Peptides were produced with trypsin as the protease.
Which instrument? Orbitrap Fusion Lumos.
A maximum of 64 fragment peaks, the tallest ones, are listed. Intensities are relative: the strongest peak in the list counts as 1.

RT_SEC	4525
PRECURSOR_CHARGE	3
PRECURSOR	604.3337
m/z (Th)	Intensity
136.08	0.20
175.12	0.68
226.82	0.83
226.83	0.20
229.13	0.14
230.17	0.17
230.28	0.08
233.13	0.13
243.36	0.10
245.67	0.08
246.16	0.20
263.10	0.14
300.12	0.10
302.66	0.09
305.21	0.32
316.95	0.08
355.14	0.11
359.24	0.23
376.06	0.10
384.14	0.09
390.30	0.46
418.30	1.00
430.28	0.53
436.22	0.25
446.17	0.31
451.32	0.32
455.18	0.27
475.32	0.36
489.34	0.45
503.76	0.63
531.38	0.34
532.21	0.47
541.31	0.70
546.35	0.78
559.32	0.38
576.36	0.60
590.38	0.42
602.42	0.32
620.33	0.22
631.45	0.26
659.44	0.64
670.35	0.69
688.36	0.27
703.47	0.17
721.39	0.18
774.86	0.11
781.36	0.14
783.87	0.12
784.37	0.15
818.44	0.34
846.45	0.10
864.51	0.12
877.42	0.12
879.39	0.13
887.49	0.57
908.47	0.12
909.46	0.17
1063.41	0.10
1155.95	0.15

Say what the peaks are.
175.12 -> y1 | 246.16 -> y2 | 620.33 -> y6 | 721.39 -> y7 | 818.44 -> y8 | 418.30 -> b1 | 531.38 -> b2 | 602.42 -> b3 | 864.51 -> b5 | 229.13 -> y2-17 | 390.30 -> a1 | 305.21 -> tag ion

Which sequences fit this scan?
{"[+304.2071]-IIAFDEPTSSLSAR": 0.99}

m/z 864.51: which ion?
Ion b5 is the peak at m/z 864.51: the first 5 residues (IIAFD), charge 1+.

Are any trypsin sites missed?
The peptide contains none.

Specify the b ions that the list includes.
b1, b2, b3 and b5.

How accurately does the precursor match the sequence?
Expected m/z 604.3338; deviation -0.2 ppm.